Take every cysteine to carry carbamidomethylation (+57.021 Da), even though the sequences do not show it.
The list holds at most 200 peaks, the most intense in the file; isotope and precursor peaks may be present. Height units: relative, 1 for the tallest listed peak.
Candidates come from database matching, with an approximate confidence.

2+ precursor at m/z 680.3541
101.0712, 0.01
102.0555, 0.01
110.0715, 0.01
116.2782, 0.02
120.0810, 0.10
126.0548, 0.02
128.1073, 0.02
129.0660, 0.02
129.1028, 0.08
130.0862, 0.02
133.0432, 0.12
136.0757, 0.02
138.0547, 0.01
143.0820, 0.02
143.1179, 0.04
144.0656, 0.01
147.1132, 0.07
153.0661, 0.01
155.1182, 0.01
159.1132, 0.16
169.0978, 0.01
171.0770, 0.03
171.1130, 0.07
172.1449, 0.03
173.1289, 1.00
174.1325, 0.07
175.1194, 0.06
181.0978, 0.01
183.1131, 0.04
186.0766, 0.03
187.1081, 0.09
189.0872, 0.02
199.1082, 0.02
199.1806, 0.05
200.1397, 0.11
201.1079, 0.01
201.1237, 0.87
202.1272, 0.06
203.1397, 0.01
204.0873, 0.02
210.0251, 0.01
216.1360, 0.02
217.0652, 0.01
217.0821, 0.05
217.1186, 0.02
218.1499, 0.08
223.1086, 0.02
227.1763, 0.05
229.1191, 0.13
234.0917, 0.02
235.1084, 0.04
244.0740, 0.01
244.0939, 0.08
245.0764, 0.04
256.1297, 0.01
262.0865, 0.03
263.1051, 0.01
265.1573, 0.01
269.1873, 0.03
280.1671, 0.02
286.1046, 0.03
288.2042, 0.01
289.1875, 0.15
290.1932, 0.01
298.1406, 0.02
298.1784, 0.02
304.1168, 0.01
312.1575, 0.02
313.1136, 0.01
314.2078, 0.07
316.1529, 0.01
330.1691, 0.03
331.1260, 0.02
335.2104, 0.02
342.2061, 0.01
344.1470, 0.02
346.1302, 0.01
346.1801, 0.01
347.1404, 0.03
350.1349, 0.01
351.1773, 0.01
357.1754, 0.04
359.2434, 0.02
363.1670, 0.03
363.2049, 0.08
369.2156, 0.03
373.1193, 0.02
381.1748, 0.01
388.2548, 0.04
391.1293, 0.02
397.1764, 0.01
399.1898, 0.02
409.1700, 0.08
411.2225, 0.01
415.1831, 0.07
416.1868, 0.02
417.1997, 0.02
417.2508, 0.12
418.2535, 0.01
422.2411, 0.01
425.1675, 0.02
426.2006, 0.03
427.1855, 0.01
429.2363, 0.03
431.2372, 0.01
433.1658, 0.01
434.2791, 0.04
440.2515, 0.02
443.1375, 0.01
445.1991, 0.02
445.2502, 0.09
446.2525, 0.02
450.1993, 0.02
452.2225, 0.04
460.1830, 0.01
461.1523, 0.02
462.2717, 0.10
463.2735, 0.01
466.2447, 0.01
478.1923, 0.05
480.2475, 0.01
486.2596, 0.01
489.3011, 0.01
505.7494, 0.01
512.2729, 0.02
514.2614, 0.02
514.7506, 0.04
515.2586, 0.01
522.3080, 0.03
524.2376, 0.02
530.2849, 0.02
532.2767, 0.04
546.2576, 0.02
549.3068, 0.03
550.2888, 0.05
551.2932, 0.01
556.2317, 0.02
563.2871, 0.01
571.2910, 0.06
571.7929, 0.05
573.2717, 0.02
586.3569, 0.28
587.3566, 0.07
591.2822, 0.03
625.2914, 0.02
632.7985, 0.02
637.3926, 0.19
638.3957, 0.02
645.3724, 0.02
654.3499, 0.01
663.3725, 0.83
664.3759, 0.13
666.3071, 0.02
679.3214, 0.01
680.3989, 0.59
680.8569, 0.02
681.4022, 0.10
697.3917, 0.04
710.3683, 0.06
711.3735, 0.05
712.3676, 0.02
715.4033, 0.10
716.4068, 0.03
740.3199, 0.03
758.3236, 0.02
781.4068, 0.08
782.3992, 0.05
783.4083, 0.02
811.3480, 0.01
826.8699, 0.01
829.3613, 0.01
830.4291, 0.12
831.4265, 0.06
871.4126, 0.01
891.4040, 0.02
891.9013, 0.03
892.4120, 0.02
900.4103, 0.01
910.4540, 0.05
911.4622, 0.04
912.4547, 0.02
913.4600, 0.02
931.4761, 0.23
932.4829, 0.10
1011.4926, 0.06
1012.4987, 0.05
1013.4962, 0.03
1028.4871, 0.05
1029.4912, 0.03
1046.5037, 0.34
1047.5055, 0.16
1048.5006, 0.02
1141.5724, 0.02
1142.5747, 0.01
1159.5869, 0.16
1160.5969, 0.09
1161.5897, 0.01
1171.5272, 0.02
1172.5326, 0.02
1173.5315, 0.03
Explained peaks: y1 147.1132, y2 218.1499, y3 289.1875, y4 388.2548, y5 489.3011, y6 586.3569, y7 715.4033, y8 830.4291, y9 931.4761, y9 2+ 466.2447, y10 1046.5037, y11 1159.5869, b2 201.1237, b3 314.2078, b4 429.2363, b5 530.2849, b8 871.4126, y1-H2O 129.1028, y1-NH3 130.0862, y2-H2O 200.1397, y7-H2O 697.3917, y10-H2O 1028.4871, y10-H2O 2+ 514.7506, y11-H2O 1141.5724, y11-H2O 2+ 571.2910, b2-H2O 183.1131, b4-H2O 411.2225, b5-H2O 512.2729, a2 173.1289, internal-AA 143.0820, internal-VA-CO 143.1179, internal-VA 171.1130, internal-PT-H2O 181.0978, internal-DT-CO 189.0872, internal-PT 199.1082, internal-LL-CO 199.1806, internal-DT 217.0821, internal-LL 227.1763, internal-LD 229.1191, internal-DE 245.0764, internal-PTV-H2O 280.1671, internal-PTV 298.1784, internal-LDT-H2O 312.1575, internal-LDT 330.1691, internal-LLD 342.2061, internal-PTVA 369.2156, internal-PTVAA 440.2515, internal-DTDE 461.1523, immonium E 102.0555, a2 iso1 174.1325, b2 iso1 202.1272, y3 iso1 290.1932, y11-H2O 2+ iso1 571.7929, y6 iso1 587.3566, y7 iso1 716.4068, y8 iso1 831.4265, y9 iso1 932.4829, y10-H2O iso1 1029.4912, y10 iso1 1047.5055, y10 iso2 1048.5006, y11-H2O iso1 1142.5747, y11 iso1 1160.5969
Putative peptide: SLLDTDEPTVAAK
Probability: 0.99
Mods: none
Calculated mass: 1358.6929 Da
Bonds covered: 11 of 12
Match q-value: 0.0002
Measured neutral mass: 1358.694 Da

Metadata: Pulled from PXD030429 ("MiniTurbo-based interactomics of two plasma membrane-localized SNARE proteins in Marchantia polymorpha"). The sample comes from Marchantia polymorpha. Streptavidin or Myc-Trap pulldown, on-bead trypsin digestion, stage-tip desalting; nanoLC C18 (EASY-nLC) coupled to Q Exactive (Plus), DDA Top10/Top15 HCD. Digestion was done with trypsin. MS2 spectra: HCD, acquired on Q Exactive.